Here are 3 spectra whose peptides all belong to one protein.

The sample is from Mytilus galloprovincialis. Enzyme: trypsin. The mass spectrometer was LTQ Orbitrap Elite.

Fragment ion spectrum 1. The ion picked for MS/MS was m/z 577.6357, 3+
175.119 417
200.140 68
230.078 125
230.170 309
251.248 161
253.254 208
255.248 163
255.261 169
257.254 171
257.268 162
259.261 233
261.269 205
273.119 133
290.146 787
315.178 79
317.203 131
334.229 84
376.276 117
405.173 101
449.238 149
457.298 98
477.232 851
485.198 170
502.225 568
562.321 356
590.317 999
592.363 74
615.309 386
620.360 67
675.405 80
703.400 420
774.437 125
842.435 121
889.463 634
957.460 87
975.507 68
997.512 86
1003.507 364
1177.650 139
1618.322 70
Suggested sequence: [TMT6plex]-SC[Carbamidomethyl]LLADNILPDDR (99%)
Ion assignments:
175.119 417 y1
200.140 68 ?
230.078 125 internal-DN
230.170 309 whole tag
251.248 161 ?
253.254 208 ?
255.248 163 ?
255.261 169 ?
257.254 171 ?
257.268 162 ?
259.261 233 ?
261.269 205 ?
273.119 133 y2-17
290.146 787 y2
315.178 79 ?
317.203 131 b1
334.229 84 ?
376.276 117 ?
405.173 101 y3
449.238 149 a2
457.298 98 ?
477.232 851 b2
485.198 170 y4-17
502.225 568 y4
562.321 356 a3
590.317 999 b3
592.363 74 ?
615.309 386 y5
620.360 67 ?
675.405 80 a4
703.400 420 b4
774.437 125 b5
842.435 121 y7
889.463 634 b6
957.460 87 y8
975.507 68 a7
997.512 86 ?
1003.507 364 b7
1177.650 139 ?
1618.322 70 ?

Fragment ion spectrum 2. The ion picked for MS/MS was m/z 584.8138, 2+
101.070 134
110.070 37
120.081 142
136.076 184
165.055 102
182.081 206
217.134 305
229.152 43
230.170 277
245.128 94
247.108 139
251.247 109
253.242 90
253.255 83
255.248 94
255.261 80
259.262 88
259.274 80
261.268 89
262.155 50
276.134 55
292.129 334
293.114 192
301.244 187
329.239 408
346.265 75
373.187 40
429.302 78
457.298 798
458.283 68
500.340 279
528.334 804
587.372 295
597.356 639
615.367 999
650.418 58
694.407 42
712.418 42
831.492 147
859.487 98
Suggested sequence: [TMT6plex]-VQASPFQY (99%)
Ion assignments:
101.070 134 imm(Q)
110.070 37 ?
120.081 142 imm(F)
136.076 184 imm(Y)
165.055 102 ?
182.081 206 y1
217.134 305 internal-PF-28
229.152 43 ?
230.170 277 whole tag
245.128 94 internal-PF
247.108 139 ?
251.247 109 ?
253.242 90 ?
253.255 83 ?
255.248 94 ?
255.261 80 ?
259.262 88 ?
259.274 80 ?
261.268 89 ?
262.155 50 ?
276.134 55 internal-FQ
292.129 334 y2-18
293.114 192 y2-17
301.244 187 a1
329.239 408 b1
346.265 75 ?
373.187 40 internal-PFQ
429.302 78 a2
457.298 798 b2
458.283 68 ?
500.340 279 a3
528.334 804 b3
587.372 295 a4
597.356 639 b4-18
615.367 999 b4
650.418 58 ?
694.407 42 b5-18
712.418 42 b5
831.492 147 a6
859.487 98 b6

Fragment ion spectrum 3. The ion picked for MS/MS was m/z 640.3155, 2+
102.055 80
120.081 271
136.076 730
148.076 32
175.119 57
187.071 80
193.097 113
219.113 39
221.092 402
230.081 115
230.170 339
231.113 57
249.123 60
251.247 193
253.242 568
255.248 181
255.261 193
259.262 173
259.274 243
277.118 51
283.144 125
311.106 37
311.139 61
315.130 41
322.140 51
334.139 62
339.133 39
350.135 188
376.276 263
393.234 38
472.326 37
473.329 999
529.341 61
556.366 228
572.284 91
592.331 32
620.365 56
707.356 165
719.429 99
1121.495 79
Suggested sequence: YGEFYM[Oxidation]PK[TMT6plex] (99%)
Ion assignments:
102.055 80 imm(E)
120.081 271 imm(F)
136.076 730 imm(Y)
148.076 32 ?
175.119 57 ?
187.071 80 internal-GE
193.097 113 a2
219.113 39 ?
221.092 402 b2
230.081 115 ?
230.170 339 whole tag
231.113 57 ?
249.123 60 internal-EF-28
251.247 193 ?
253.242 568 ?
255.248 181 ?
255.261 193 ?
259.262 173 ?
259.274 243 ?
277.118 51 internal-EF
283.144 125 internal-FY-28
311.106 37 internal-YM[Oxidation]
311.139 61 internal-FY
315.130 41 ?
322.140 51 a3
334.139 62 internal-GEF
339.133 39 ?
350.135 188 b3
376.276 263 y1
393.234 38 ?
472.326 37 ?
473.329 999 y2
529.341 61 ?
556.366 228 y3-64
572.284 91 ?
592.331 32 ?
620.365 56 y3
707.356 165 ?
719.429 99 y4-64
1121.495 79 ?

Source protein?
Vitellogenin (MGAL_10B083961, A0A8B6F3S5).